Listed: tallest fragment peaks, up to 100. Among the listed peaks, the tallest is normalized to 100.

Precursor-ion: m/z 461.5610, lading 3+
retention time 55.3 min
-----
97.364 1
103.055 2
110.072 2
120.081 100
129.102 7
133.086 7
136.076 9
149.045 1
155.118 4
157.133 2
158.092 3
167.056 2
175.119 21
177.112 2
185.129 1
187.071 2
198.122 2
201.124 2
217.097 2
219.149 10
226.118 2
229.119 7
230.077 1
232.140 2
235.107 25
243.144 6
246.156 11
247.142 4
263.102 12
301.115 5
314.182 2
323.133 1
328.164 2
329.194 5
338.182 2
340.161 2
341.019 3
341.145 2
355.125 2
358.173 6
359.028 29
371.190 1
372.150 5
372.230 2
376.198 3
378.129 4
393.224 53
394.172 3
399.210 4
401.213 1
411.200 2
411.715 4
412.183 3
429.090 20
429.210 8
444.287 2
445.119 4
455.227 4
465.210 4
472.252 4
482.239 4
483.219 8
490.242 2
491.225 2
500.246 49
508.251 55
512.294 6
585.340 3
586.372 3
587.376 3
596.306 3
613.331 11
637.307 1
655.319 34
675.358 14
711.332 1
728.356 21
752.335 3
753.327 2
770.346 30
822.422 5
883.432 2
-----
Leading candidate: KNDAALDFDFAR
Posterior probability: 0.99
Modified residues: none; Formula: C61H91N17O20; Precursor mass error: -1.1 ppm; Protein: Arginine--tRNA ligase (argS, A1B373); Residues: 427-438; Observed mass: 1381.661 Da; Order taken from the database: K1-N2
Assigned peaks:
mz,ion
120.081,Imm-F
508.251,y4
393.224,y3
500.246,b5
655.319,y5
770.346,y6
235.107,internal DF-CO
175.119,y1
728.356,b7
263.102,internal DF
613.331,b6
246.156,y2
429.210,b4
483.219,b5-NH3
229.119,internal LD
358.173,b3
243.144,b2
301.115,internal NDA
372.150,internal NDAA
472.252,a5
378.129,internal DFD
482.239,b5-H2O
376.198,y3-NH3
596.306,b6-NH3
752.335,y6-H2O
158.092,y1-NH3
412.183,b4-NH3
585.340,a6
328.164,y5++
411.200,b4-H2O
883.432,y7
201.124,internal LD-CO
226.118,b2-NH3
187.071,internal DA
341.145,b3-NH3
157.133,internal AL-CO
753.327,y6-NH3
491.225,y4-NH3
340.161,b3-H2O
490.242,y4-H2O
185.129,internal AL
711.332,b7-NH3
371.190,internal DAAL
637.307,y5-H2O
230.077,internal ND
401.213,a4

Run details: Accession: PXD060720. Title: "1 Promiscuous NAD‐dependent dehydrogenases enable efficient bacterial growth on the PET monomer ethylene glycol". The origin of the sample is Paracoccus denitrificans SD1. Proteolysis: trypsin. Data were collected with HCD fragmentation on Orbitrap Exploris 480.